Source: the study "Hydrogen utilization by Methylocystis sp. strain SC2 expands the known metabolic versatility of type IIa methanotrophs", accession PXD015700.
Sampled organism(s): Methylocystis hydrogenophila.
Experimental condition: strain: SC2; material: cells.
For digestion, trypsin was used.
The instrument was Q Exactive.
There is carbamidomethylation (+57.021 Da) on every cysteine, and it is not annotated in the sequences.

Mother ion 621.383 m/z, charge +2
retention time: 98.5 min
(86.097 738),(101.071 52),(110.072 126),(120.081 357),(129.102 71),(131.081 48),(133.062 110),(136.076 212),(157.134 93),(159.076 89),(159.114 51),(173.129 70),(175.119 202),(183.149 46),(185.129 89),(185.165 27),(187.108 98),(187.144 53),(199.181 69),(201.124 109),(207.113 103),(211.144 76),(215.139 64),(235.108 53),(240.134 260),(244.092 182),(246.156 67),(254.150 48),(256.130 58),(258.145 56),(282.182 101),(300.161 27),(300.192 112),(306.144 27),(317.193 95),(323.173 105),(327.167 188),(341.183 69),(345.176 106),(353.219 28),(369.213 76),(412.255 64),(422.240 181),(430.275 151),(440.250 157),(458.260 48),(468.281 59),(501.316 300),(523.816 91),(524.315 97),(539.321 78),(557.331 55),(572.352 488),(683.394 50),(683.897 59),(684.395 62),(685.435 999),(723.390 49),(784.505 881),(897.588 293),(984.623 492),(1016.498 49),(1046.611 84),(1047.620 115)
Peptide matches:
1) ASVSLVIAALAAR - high, 99%
Modified residues: none; Chemical formula: C55H100N16O16; Calculated mass: 1240.7503 Da; Explained intensity: 68%
Interpreted peaks:
175.119  y1
246.156  y2
317.193  y3
430.275  y4
501.316  y5
572.352  y6
685.435  y7
784.505  y8
897.588  y9
984.623  y10
159.076  b2
258.145  b3
345.176  b4
458.260  b5
557.331  b6
240.134  b3-H2O
327.167  b4-H2O
440.250  b5-H2O
539.321  b6-H2O
131.081  a2
157.134  int IA-CO
159.114  int SV-CO
173.129  int SL-CO
185.129  int IA
187.108  int SV
201.124  int SL
282.182  int VSL-H2O
300.192  int VSL
86.097  L/I immonium